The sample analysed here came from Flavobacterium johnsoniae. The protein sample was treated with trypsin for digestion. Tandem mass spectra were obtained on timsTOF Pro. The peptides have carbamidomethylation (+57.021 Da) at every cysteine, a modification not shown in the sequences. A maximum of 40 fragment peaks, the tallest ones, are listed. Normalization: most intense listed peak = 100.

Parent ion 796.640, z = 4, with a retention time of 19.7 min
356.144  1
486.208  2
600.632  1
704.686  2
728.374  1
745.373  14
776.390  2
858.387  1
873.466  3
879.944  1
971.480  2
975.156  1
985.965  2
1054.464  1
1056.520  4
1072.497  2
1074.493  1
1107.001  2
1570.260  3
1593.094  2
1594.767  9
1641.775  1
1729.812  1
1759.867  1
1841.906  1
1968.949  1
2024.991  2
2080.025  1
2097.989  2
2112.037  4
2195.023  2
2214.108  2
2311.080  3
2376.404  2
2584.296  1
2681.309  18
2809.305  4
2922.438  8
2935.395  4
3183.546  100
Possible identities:
* MENKPEEITPEKTDSPAAENVKPAAEETK [very likely]
Modifications: none
Theoretical neutral mass: 3182.5289 Da
Share of listed intensity explained: 73%
Cleavages seen: 9 of 28
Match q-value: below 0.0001
From protein: Uncharacterized protein (SAMN05444388_102164, A0A1M5ILU5)
Residues: 1-29
Species: Flavobacterium johnsoniae
Precursor neutral mass: 3182.531 Da
Peak labels:
356.144  1 "PEE internal"
486.208  2 "b4-NH3"
600.632  1 "n/a"
704.686  2 "y20+++"
728.374  1 "n/a"
745.373  14 "y7"
776.390  2 "n/a"
858.387  1 "n/a"
873.466  3 "y8"
879.944  1 "n/a"
971.480  2 "n/a"
975.156  1 "y27+++"
985.965  2 "n/a"
1054.464  1 "n/a"
1056.520  4 "y20++"
1072.497  2 "b9"
1074.493  1 "n/a"
1107.001  2 "n/a"
1570.260  3 "n/a"
1593.094  2 "n/a"
1594.767  9 "n/a"
1641.775  1 "n/a"
1729.812  1 "b15"
1759.867  1 "n/a"
1841.906  1 "n/a"
1968.949  1 "b18"
2024.991  2 "n/a"
2080.025  1 "n/a"
2097.989  2 "b19"
2112.037  4 "y20"
2195.023  2 "n/a"
2214.108  2 "n/a"
2311.080  3 "b21"
2376.404  2 "n/a"
2584.296  1 "y24"
2681.309  18 "y25"
2809.305  4 "n/a"
2922.438  8 "n/a"
2935.395  4 "n/a"
3183.546  100 "prec"